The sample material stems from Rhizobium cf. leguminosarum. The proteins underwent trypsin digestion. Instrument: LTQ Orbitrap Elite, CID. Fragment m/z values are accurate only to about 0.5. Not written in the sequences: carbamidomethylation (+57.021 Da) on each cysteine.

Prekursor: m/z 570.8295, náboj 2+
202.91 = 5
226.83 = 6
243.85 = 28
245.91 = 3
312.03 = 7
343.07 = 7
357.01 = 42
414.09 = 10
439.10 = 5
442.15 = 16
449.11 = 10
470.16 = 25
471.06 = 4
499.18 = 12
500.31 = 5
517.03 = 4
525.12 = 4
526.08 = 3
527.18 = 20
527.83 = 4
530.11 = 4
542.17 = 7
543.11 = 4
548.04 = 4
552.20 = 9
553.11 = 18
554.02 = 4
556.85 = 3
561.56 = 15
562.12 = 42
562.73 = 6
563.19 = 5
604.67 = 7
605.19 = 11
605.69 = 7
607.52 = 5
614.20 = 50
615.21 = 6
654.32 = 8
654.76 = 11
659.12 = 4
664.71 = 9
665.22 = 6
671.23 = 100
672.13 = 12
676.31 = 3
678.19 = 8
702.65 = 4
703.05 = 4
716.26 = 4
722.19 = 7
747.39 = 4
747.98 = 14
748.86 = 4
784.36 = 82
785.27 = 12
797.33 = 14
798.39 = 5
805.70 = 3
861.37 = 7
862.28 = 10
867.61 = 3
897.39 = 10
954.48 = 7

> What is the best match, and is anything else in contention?
WGIIGPGTIAR (almost certain)

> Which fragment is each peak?
b2: 243.85
y2: 245.91
b3: 357.01
a4 or y4-H2O: 442.15
y9^2+: 449.11
b4: 470.16
b4 isotope: 471.06
y5-H2O or a5: 499.18
b5: 527.18
precursor-H2O^2+: 562.12
y6: 614.20
y6 isotope: 615.21
y7: 671.23
y7 isotope: 672.13
y8: 784.36
y8 isotope: 785.27
y9: 897.39
y10: 954.48

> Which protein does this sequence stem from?
Oxidoreductase (A4U53_16680, A0A179BW28, Rhizobium leguminosarum), residues 9 to 19; the same sequence is also encoded elsewhere (other genes: 21).

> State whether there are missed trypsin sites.
None present.

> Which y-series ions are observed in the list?
y2, y6, y7, y8, y9 and y10.

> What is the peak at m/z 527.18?
Ion: b5. m/z: 527.18. Corresponds to the first 5 residues (WGIIG), charge 1+.